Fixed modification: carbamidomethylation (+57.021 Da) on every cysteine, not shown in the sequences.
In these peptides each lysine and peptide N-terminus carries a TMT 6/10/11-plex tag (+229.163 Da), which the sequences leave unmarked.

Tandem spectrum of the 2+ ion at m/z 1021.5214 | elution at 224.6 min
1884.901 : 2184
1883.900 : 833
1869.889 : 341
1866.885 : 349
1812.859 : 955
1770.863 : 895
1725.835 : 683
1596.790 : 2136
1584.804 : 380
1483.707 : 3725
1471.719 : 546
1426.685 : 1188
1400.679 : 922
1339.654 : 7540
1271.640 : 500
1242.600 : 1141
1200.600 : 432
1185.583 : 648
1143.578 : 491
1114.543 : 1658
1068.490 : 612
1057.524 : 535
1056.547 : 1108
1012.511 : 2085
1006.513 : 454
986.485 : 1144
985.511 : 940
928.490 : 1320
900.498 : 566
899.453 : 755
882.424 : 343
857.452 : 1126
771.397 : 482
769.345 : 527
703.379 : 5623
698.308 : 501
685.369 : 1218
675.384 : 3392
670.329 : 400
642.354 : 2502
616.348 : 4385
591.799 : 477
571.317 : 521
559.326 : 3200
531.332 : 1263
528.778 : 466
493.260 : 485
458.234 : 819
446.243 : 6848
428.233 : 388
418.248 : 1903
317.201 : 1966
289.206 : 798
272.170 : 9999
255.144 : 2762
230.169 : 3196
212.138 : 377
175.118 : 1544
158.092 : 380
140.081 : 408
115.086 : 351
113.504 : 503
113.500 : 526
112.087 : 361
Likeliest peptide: SELGSPGAGASGAEALGEPR (99%)
Modified residues: only the fixed ones | Calculated monoisotopic mass: 2041.0279 Da | Bond coverage: 18 of 19 | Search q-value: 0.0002 | Stretches of unproven order: G17-E18
Peak assignments: 112.087 imm. R-17; 158.092 y1-17; 175.118 y1; 230.169 cleaved tag; 255.144 y2-17; 272.170 y2; 289.206 a1; 317.201 b1; 418.248 a2; 428.233 b2-18; 446.243 b2; 458.234 y4; 531.332 a3; 559.326 b3; 571.317 y5; 616.348 b4; 642.354 y6; 670.329 y15^2; 675.384 a5; 685.369 b5-18; 703.379 b5; 771.397 y7; 857.452 b7; 882.424 y9-17; 899.453 y9; 900.498 a8; 928.490 b8; 985.511 b9; 986.485 y10; 1012.511 p-18^2; 1056.547 b10; 1057.524 y11; 1114.543 y12; 1143.578 b11; 1185.583 y13; 1200.600 b12; 1242.600 y14; 1271.640 b13; 1339.654 y15; 1400.679 b14; 1426.685 y16; 1471.719 b15; 1483.707 y17; 1584.804 b16; 1596.790 y18; 1725.835 y19; 1770.863 b18

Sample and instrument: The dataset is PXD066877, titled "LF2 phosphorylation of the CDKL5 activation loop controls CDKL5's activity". Material from Chlamydomonas reinhardtii was analysed. Sample conditions: method: TMT 6-plex, Q Exactive Plus. Proteins were cut into peptides with trypsin. Peptide fragmentation: HCD.